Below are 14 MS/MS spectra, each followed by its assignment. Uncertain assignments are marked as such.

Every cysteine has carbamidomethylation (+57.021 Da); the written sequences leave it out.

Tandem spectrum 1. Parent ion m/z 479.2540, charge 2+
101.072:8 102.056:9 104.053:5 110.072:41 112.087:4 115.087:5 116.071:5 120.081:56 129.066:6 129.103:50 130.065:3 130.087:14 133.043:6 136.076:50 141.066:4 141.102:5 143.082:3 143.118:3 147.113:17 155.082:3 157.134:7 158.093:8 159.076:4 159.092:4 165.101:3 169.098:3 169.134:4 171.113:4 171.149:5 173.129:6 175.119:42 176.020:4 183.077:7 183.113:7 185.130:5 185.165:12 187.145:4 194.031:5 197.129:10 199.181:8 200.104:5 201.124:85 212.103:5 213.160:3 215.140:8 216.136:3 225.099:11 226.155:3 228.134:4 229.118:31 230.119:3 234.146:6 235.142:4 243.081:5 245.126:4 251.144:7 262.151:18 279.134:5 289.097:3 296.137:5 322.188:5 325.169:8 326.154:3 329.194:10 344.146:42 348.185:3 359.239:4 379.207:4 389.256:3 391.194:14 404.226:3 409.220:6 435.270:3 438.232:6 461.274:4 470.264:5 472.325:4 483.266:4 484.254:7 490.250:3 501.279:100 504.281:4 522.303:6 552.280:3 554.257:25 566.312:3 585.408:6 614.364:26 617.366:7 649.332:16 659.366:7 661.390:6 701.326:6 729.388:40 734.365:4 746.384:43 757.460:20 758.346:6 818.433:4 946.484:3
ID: DLDIPTQR
Assignment confidence: 80%
Identified fragments:
101.072 imm. Q
112.087 imm. R-NH3
158.093 y1-NH3
175.119 y1
201.124 a2
229.118 b2
251.144 y4(2+)
344.146 b3
404.226 y3
483.266 y4-H2O
484.254 y4-NH3
501.279 y4
614.364 y5
729.388 y6

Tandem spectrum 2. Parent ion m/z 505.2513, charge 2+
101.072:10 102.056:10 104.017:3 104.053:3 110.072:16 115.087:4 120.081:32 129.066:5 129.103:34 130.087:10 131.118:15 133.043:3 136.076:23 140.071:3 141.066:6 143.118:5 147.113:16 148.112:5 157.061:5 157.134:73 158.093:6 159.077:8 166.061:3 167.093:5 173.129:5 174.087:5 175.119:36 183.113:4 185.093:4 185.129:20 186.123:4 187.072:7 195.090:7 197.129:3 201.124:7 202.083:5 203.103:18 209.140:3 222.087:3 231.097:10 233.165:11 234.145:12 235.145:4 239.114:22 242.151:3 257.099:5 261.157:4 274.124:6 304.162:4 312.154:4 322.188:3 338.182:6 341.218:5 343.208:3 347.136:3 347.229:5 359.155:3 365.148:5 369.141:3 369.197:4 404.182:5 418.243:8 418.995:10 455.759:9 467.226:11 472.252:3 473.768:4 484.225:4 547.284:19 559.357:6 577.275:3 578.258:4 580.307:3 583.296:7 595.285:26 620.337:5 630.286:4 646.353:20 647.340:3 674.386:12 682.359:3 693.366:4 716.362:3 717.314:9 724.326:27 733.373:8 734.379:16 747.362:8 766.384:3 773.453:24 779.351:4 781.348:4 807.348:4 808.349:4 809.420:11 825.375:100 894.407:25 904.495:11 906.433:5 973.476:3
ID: AITEQYER
Assignment confidence: 98%
PTMs: none; Calculated monoisotopic mass: 1008.4876 Da; Bonds covered: 6 of 7; From protein: Adenylate kinase (Tb11.02.0990, Q386G1)
Identified fragments:
101.072 imm. Q
102.056 imm. E
136.076 imm. Y
157.134 a2
158.093 y1-NH3
175.119 y1
185.129 b2
304.162 y2
359.155 int TEQ
404.182 y6-H2O(2+)
467.226 y3
577.275 y4-H2O
578.258 y4-NH3
595.285 y4
724.326 y5
808.349 y6-NH3
825.375 y6

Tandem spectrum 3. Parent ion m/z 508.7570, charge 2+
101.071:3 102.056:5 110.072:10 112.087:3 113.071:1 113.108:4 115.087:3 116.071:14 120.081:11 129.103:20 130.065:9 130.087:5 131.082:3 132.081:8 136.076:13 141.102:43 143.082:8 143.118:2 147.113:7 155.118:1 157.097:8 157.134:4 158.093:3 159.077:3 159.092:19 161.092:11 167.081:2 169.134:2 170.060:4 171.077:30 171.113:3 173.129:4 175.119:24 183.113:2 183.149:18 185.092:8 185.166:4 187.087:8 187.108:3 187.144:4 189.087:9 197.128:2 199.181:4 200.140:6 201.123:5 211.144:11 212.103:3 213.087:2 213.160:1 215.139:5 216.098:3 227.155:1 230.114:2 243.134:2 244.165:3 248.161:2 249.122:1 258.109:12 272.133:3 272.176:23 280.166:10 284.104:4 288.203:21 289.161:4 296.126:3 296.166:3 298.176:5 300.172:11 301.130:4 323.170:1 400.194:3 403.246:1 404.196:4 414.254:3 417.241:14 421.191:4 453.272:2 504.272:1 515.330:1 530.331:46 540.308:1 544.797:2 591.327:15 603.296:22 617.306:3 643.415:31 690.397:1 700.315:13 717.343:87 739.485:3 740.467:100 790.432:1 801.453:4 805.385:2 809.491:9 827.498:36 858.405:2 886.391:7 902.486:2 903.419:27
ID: IWNWQNR
Assignment confidence: 80%
Identified fragments:
101.071 imm. Q
112.087 imm. R-NH3
158.093 y1-NH3
159.092 imm. W
175.119 y1
272.133 y2-NH3
272.176 a2
289.161 y2
300.172 b2
400.194 y3-NH3
603.296 y4
700.315 y5-NH3
717.343 y5
886.391 y6-NH3
903.419 y6

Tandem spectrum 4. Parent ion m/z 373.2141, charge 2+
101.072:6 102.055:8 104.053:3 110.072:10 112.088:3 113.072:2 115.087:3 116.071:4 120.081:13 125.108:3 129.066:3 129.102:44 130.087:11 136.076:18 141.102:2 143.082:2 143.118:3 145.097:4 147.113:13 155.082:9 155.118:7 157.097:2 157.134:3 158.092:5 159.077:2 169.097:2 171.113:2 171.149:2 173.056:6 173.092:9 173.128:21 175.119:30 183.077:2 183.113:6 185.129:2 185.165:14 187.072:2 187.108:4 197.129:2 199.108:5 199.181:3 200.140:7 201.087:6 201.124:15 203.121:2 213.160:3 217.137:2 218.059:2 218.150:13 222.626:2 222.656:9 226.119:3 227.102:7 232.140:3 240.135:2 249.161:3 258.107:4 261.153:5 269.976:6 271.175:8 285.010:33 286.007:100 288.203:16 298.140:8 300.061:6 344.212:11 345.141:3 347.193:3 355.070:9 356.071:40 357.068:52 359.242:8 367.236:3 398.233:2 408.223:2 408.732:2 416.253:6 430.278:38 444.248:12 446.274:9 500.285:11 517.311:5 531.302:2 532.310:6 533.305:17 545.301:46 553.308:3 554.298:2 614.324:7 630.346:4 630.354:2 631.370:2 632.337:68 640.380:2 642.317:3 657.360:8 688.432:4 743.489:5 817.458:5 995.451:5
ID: LSDAALR
Assignment confidence: 95%
PTMs: none; Calculated monoisotopic mass: 744.4130 Da; Bonds covered: 6 of 6; From protein: Nop domain-containing protein (Tb08.4A8.490, Q57UX3)
Identified fragments:
112.088 imm. R-NH3
158.092 y1-NH3
173.128 a2
175.119 y1
183.113 b2-H2O
201.124 b2
258.107 int DAA
271.175 y2-NH3
288.203 y2
298.140 b3-H2O
345.141 int SDAA
359.242 y3
430.278 y4
545.301 y5
614.324 y6-H2O
632.337 y6

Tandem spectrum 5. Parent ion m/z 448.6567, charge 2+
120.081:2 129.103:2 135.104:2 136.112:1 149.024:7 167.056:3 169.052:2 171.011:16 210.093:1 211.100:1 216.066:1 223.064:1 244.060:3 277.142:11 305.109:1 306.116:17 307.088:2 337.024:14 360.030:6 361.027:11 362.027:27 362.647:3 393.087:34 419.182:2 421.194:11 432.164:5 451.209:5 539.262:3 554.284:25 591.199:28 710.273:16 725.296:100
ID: unassigned

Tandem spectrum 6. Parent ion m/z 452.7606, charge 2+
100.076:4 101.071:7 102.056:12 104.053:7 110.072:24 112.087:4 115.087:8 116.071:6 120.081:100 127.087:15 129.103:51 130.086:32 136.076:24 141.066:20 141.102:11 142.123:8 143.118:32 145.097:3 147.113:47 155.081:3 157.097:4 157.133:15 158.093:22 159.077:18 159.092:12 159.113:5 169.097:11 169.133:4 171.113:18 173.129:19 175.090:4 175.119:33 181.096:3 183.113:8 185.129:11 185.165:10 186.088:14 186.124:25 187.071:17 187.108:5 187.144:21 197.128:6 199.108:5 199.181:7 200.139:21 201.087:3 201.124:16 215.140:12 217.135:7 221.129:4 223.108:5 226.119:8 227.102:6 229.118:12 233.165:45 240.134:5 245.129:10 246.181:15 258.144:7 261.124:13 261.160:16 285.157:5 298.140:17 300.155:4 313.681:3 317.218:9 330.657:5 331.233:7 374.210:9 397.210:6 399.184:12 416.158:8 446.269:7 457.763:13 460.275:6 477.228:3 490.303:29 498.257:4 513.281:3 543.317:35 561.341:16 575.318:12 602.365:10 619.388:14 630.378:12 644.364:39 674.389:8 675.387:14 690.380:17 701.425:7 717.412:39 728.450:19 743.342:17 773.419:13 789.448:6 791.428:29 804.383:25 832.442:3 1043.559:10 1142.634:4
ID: LFTPEAVK
Assignment confidence: 95%
PTMs: none; Calculated monoisotopic mass: 903.5066 Da; Bonds covered: 6 of 7; From protein: Stress-induced protein sti1, putative (Tb05.26K5.210, Q57ZX0)
Identified fragments:
102.056 imm. E
120.081 imm. F
129.103 y1-H2O
130.086 y1-NH3
147.113 y1
233.165 a2
246.181 y2
261.160 b2
298.140 int PEA
300.155 int EAV
313.681 y6-H2O(2+)
317.218 y3
397.210 int PEAV
399.184 int TPEA
543.317 y5
644.364 y6
773.419 y7-H2O
791.428 y7

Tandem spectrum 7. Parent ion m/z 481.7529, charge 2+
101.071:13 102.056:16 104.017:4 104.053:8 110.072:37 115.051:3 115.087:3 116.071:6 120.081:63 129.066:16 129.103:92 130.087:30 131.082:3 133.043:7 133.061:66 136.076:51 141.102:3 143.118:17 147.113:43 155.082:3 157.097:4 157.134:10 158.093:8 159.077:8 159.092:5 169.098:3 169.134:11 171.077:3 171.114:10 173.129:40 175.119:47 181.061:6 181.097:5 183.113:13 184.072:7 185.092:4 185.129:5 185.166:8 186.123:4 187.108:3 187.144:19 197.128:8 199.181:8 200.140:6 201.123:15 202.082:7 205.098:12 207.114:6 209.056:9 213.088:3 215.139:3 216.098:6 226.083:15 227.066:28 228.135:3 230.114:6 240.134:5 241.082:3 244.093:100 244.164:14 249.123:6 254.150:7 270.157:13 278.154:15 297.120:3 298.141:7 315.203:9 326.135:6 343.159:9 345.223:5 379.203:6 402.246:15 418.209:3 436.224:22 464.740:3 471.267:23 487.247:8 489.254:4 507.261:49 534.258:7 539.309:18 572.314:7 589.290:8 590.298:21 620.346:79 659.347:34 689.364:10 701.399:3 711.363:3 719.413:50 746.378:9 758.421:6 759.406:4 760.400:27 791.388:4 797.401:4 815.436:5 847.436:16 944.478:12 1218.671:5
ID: DQVLAGTMK
Assignment confidence: 99%
PTMs: none; Calculated monoisotopic mass: 961.4903 Da; Bonds covered: 7 of 8; From protein: Flagellar attachment zone protein 1 conserved domain-containing protein (Tb09.160.1160, Q38FS0)
Identified fragments:
101.071 imm. Q
104.053 imm. M
129.103 y1-H2O
130.087 y1-NH3
147.113 y1
216.098 a2
226.083 b2-H2O
227.066 b2-NH3
230.114 int AGT
244.093 b2
278.154 y2
326.135 b3-NH3
343.159 b3
379.203 y3
418.209 y4-H2O
436.224 y4
489.254 y5-H2O
507.261 y5
620.346 y6
701.399 y7-H2O
719.413 y7

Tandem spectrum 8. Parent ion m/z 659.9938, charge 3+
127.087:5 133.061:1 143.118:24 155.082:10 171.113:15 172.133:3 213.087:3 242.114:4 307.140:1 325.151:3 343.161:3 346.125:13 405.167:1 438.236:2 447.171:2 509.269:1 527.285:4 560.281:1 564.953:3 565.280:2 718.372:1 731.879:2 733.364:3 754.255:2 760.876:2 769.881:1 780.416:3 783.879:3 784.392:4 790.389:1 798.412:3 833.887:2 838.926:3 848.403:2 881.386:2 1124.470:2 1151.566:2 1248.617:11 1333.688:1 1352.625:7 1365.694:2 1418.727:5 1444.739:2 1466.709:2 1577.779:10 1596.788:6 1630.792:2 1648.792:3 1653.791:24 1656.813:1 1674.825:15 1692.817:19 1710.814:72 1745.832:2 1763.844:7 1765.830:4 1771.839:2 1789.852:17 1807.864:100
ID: unknown

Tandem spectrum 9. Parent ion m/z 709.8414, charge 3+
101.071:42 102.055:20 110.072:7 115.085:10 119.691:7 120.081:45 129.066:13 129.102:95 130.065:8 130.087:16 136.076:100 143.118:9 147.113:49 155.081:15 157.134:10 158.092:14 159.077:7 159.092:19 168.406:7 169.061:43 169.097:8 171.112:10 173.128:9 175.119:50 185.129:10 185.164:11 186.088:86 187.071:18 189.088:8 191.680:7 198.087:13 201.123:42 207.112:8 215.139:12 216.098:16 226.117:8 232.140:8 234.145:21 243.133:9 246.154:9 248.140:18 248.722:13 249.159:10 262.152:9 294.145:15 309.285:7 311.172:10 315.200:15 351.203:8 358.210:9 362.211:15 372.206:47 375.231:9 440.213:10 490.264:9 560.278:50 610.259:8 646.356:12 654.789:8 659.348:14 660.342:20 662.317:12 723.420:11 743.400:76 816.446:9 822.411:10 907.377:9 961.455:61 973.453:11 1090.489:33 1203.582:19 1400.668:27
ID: none found

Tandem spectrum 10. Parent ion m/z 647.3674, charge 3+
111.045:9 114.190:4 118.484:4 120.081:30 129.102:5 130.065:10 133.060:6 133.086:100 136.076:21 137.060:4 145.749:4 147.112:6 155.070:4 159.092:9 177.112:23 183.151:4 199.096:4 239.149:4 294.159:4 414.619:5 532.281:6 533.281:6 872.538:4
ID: no confident match

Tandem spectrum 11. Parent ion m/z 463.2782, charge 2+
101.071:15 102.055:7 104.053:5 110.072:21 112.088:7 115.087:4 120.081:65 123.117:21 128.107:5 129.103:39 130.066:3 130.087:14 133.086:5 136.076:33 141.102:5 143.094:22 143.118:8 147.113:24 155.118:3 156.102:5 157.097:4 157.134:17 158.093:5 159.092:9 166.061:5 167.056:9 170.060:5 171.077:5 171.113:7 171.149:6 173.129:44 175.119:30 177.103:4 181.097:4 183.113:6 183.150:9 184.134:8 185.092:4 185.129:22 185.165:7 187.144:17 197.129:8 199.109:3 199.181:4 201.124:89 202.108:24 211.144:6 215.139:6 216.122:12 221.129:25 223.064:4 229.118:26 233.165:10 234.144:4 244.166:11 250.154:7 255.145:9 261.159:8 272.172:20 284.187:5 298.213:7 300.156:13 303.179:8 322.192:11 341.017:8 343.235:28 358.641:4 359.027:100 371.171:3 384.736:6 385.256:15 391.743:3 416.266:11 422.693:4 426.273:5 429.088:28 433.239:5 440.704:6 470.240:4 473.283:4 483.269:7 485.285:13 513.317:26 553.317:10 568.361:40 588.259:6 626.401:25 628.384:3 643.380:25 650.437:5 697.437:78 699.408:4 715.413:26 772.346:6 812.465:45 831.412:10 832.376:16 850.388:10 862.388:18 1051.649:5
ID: DIALQLPR
Assignment confidence: 90%
PTMs: none; Calculated monoisotopic mass: 924.5393 Da; Bonds covered: 6 of 7; From protein: Dynein heavy chain, putative (Tb11.01.0390, Q384K3)
Identified fragments:
101.071 imm. Q
112.088 imm. R-NH3
158.093 y1-NH3
175.119 y1
201.124 a2
229.118 b2
255.145 y2-NH3
272.172 y2
298.213 int IAL
300.156 b3
385.256 y3
426.273 int IALQ
513.317 y4
626.401 y5
697.437 y6

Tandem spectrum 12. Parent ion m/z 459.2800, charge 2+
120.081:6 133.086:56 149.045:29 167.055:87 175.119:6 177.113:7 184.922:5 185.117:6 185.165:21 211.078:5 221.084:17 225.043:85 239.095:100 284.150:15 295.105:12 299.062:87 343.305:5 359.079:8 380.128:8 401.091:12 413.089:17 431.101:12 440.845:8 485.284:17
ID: no confident match

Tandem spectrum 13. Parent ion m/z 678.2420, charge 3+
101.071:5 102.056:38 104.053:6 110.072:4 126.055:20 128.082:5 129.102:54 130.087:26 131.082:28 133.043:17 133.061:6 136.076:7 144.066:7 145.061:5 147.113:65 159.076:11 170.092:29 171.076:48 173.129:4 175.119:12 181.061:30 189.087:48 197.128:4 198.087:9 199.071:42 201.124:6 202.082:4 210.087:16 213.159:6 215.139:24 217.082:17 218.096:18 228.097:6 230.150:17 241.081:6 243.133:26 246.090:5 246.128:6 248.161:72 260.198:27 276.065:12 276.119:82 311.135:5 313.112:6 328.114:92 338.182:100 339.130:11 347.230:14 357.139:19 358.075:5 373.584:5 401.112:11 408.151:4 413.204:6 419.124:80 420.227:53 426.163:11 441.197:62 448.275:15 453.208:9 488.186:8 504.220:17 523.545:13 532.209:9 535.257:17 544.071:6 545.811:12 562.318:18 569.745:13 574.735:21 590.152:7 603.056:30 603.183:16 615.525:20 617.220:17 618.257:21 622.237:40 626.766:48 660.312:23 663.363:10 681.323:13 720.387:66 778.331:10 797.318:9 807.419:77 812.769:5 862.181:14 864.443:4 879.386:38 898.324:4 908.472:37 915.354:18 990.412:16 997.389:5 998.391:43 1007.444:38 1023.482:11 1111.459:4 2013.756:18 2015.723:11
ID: unassigned

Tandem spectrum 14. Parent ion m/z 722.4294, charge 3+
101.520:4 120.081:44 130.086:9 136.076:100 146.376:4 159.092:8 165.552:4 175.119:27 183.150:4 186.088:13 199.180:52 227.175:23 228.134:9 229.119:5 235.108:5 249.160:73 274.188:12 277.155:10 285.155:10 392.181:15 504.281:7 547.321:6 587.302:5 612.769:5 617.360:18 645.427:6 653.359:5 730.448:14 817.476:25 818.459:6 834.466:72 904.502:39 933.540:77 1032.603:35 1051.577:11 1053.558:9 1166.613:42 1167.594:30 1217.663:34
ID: none found

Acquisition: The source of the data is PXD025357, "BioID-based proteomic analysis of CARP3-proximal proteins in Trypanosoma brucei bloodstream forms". Taxon: Trypanosoma brucei. BioID streptavidin enrichment; short SDS-PAGE single band, reduction, alkylation, in-gel trypsin digest; nanoLC C18 108 min gradient on Q Exactive, positive mode, top-12 data-dependent HCD. Cleaved with trypsin. Instrument: Q Exactive. Charge deconvolution was applied to those fragments whose charge was readable.